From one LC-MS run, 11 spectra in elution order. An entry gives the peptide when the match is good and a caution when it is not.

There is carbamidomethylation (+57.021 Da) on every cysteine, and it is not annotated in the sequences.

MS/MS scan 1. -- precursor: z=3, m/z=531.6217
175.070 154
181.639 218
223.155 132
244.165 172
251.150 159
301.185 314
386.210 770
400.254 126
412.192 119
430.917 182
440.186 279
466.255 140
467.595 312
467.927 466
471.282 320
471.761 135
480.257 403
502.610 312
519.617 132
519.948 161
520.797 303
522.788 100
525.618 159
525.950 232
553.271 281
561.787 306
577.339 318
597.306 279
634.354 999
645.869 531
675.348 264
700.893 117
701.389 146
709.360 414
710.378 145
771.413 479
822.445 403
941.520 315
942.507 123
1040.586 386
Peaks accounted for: 634.354 (y6); 386.210 (y7(2+)); 645.869 (y12(2+)); 771.413 (y7); 709.360 (b7); 480.257 (b9(2+)); 822.445 (b8); 1040.586 (y10); 577.339 (y11(2+)); 941.520 (y9); 301.185 (y3); 502.610 (y14(3+)); 561.787 (b10(2+)); 520.797 (y10(2+)); 553.271 (b5); 440.186 (b4); 597.306 (b11(2+)); 675.348 (b13(2+)); 525.950 (precursor-NH3(3+)); 430.917 (y12(3+)); 244.165 (y2); 525.618 (precursor-H2O(3+)); 251.150 (int(HI)); 175.070 (b2); 701.389 (y13-NH3(2+)); 223.155 (int(HI-CO)); 400.254 (y4); 412.192 (a4)
Matches:
1) SSQHIVGIHYAVGPK - 99%
PTMs: none
Monoisotopic mass: 1591.8471 Da
Matched intensity: 79%
Backbone bonds with an ion: 13 of 14
Order not fixed by the main ion series: P14-K15

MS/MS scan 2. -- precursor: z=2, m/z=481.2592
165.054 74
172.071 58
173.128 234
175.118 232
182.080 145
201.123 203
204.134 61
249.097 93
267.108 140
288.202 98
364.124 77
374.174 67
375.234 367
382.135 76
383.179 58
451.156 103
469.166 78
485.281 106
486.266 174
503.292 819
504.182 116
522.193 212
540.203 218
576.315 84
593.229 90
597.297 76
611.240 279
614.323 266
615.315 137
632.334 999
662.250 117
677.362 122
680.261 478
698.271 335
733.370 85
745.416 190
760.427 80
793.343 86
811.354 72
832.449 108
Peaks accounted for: 677.362 (y6); 576.315 (y5); 204.134 (y2); 172.071 (b2)
Matches:
1) GNLTCIVGK - 90%
PTMs: only the fixed ones
Monoisotopic mass: 960.5063 Da
Matched intensity: 4%
Backbone bonds with an ion: 4 of 8
Order not fixed by the main ion series: G1-N2, C5-V7, G8-K9
Likely interfering peptide: EHDSAASLEQSLR (3+), giving 175.118 (y1); 267.108 (b2); 288.202 (y2); 375.234 (y3); 382.135 (b3); 469.166 (b4); 503.292 (y4); 540.203 (b5); 611.240 (b6); 632.334 (y5); 698.271 (b7); 745.416 (y6); 811.354 (b8); 832.449 (y7)

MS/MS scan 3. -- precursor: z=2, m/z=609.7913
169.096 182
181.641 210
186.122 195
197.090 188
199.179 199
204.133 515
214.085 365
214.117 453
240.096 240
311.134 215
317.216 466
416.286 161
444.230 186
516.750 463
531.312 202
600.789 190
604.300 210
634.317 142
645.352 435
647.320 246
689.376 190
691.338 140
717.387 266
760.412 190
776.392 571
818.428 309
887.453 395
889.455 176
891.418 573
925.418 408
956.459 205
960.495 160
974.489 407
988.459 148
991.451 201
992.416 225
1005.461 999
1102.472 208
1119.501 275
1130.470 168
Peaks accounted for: 1005.461 (y9); 891.418 (y8); 776.392 (y7); 204.133 (y2); 317.216 (y3); 214.117 (b2); 645.352 (y6); 1119.501 (y10); 311.134 (b3-NH3); 1102.472 (y10-NH3); 531.312 (y5); 186.122 (a2); 600.789 (precursor-H2O(2+)); 197.090 (b2-NH3); 416.286 (y4)
Matches:
1) VNNDMNDVLGK - 99%
PTMs: none
Monoisotopic mass: 1217.5710 Da
Matched intensity: 48%
Backbone bonds with an ion: 9 of 10
Order not fixed by the main ion series: G10-K11

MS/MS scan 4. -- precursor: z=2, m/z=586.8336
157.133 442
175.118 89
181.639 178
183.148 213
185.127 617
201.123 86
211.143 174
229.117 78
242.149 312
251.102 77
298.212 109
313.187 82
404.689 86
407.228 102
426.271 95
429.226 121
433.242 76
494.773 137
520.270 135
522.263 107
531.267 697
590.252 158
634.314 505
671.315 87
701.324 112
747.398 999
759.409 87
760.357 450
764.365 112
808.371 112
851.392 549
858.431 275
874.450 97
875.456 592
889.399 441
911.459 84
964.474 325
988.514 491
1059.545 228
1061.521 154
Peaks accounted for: 747.398 (y7); 185.127 (b2); 875.456 (y8); 634.314 (y6); 157.133 (a2); 242.149 (int(LQ)); 858.431 (y8-NH3); 494.773 (y9(2+)); 520.270 (y5); 429.226 (y8-H2O(2+)); 298.212 (b3); 426.271 (b4); 313.187 (int(ALQ)); 433.242 (y4)
Matches:
1) LALQLNSSAQK - 99%
PTMs: none
Monoisotopic mass: 1171.6561 Da
Matched intensity: 46%
Backbone bonds with an ion: 6 of 10
Order not fixed by the main ion series: L1-A2, S8-K11

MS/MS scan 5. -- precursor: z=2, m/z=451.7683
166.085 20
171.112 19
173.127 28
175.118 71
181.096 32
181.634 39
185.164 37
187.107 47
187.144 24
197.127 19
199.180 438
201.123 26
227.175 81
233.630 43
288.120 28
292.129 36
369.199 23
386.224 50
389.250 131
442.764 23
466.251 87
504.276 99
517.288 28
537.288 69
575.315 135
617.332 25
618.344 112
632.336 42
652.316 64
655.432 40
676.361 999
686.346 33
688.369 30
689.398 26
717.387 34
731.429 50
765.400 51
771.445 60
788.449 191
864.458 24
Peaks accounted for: 676.361 (y6); 199.180 (a2); 575.315 (y5); 389.250 (y3); 504.276 (y4); 227.175 (b2); 175.118 (y1); 386.224 (y7-H2O(2+)); 288.120 (int(TAD)); 442.764 (precursor-H2O(2+))
Matches:
1) LITADLTR - 99%
PTMs: none
Monoisotopic mass: 901.5233 Da
Matched intensity: 60%
Backbone bonds with an ion: 5 of 7
Order not fixed by the main ion series: L6-T7

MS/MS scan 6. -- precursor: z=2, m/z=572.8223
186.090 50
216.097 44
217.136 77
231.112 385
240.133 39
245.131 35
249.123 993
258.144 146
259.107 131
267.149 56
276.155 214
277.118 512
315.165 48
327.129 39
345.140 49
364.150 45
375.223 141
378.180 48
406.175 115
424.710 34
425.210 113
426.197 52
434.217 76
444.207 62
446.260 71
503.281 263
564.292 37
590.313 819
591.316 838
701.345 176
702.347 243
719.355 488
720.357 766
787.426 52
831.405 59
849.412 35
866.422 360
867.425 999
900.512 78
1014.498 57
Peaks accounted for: 900.512 (y9); 217.136 (a2); 446.260 (y4); 787.426 (y8); 245.131 (b2)
Matches:
1) IMINAGVTPTK - 90%
PTMs: none
Monoisotopic mass: 1143.6322 Da
Matched intensity: 4%
Backbone bonds with an ion: 3 of 10
Order not fixed by the main ion series: I1-M2, N4-V7, T8-K11

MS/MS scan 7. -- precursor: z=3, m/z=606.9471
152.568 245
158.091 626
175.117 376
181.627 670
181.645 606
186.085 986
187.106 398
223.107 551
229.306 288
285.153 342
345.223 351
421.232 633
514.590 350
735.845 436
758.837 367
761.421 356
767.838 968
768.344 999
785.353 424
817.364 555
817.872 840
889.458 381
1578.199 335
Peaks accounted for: 768.344 (y12(2+) iso1); 186.085 (b2); 767.838 (y12(2+)); 817.872 (y13(2+) iso1); 158.091 (a2); 817.364 (y13(2+)); 175.117 (y1); 758.837 (y12-H2O(2+)); 285.153 (b3)
Matches:
1) NAVFEEDHDEM[Oxidation]VIVR - 60%

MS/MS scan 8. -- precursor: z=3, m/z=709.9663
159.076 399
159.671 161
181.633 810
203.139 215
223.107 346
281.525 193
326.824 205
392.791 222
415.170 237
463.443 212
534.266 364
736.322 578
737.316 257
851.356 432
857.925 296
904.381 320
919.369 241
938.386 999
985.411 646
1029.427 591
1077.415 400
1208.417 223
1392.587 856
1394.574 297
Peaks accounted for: 938.386 (y8); 1392.587 (b12); 985.411 (y16(2+)); 736.322 (y6); 851.356 (y7); 1077.415 (b9); 159.076 (b2); 534.266 (y4); 415.170 (int(NYH))
Matches:
1) ASYNYHPDELSDSDSNWK - 90%
PTMs: none
Monoisotopic mass: 2126.8817 Da
Matched intensity: 52%
Backbone bonds with an ion: 6 of 17
Order not fixed by the main ion series: A1-S2, Y3-E9, S13-D14, S15-K18

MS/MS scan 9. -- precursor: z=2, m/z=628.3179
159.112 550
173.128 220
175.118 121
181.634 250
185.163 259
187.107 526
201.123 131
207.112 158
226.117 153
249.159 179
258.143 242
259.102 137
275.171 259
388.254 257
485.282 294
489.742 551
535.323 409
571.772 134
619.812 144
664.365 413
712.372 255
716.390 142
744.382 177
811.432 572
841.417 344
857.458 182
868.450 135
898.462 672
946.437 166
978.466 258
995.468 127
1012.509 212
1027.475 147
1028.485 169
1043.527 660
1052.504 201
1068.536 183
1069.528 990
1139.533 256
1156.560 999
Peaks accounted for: 1156.560 (y10); 1069.528 (y9); 898.462 (y7); 811.432 (y6); 159.112 (a2); 187.107 (b2); 664.365 (y5); 535.323 (y4); 275.171 (y2); 388.254 (y3); 1139.533 (y10-NH3); 258.143 (y2-NH3); 1012.509 (y8); 1052.504 (y9-NH3); 226.117 (b3-H2O); 259.102 (int(SGN))
Matches:
1) VSGNSFEFIQK - 99%
PTMs: none
Monoisotopic mass: 1254.6245 Da
Matched intensity: 56%
Backbone bonds with an ion: 9 of 10
Order not fixed by the main ion series: Q10-K11
Likely interfering peptide: IVGELMQPGGVR (2+), giving 175.118 (y1); 485.282 (y5); 744.382 (y7); 857.458 (y8); 1043.527 (y10)

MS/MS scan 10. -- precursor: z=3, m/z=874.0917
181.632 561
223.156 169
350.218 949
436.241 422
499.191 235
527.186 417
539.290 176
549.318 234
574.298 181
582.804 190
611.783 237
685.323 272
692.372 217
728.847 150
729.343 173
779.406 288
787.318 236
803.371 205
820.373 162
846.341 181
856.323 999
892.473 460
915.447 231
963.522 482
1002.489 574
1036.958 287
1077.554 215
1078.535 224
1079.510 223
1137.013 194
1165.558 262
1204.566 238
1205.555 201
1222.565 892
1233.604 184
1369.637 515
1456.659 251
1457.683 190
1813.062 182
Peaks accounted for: 350.218 (b3); 1222.565 (y11); 1002.489 (y9); 1369.637 (y12); 963.522 (b9); 892.473 (b8); 436.241 (y4); 779.406 (b7); 685.323 (y12(2+)); 1165.558 (y10); 1456.659 (y13); 1204.566 (y22(2+)); 611.783 (y11(2+)); 549.318 (y5); 915.447 (y8); 692.372 (b6); 1077.554 (b10); 803.371 (y22(3+)); 1205.555 (y11-NH3); 582.804 (b11(2+)); 1233.604 (b12-H2O); 574.298 (b11-NH3(2+)); 539.290 (b10(2+)); 729.343 (y13(2+) iso1); 820.373 (y15-H2O(2+)); 728.847 (y13(2+))
Matches:
1) VIHINDSLANSSFGYSDNHISTTK - 99%
PTMs: none
Monoisotopic mass: 2619.2565 Da
Matched intensity: 67%
Backbone bonds with an ion: 15 of 23
Order not fixed by the main ion series: V1-I2, I4-D6, D17-H19, S21-K24

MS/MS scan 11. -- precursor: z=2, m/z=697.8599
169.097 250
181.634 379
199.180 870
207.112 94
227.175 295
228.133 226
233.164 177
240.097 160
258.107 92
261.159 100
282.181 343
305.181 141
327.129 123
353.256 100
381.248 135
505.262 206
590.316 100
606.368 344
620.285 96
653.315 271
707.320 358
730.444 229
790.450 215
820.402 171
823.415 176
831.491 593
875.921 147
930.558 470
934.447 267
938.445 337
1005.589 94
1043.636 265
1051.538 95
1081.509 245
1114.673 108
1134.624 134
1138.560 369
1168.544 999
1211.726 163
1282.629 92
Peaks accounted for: 1168.544 (y11); 199.180 (a2); 707.320 (y7); 227.175 (b2); 934.447 (y9); 1081.509 (y10); 505.262 (y5); 820.402 (y8); 305.181 (y3); 620.285 (y6)
Matches:
1) IISFNLSDAETGK - 99%
PTMs: none
Monoisotopic mass: 1393.7089 Da
Matched intensity: 36%
Backbone bonds with an ion: 8 of 12
Order not fixed by the main ion series: A9-E10, T11-K13

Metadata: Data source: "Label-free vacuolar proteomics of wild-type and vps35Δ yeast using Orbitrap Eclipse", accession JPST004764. The sample was obtained from Saccharomyces cerevisiae. Experimental condition: strain: BY4741; material: isolated vacuoles; genotype: vps35 deletion; time: stationary phase. Enzyme: trypsin. How were the spectra acquired? On Orbitrap Eclipse, using HCD.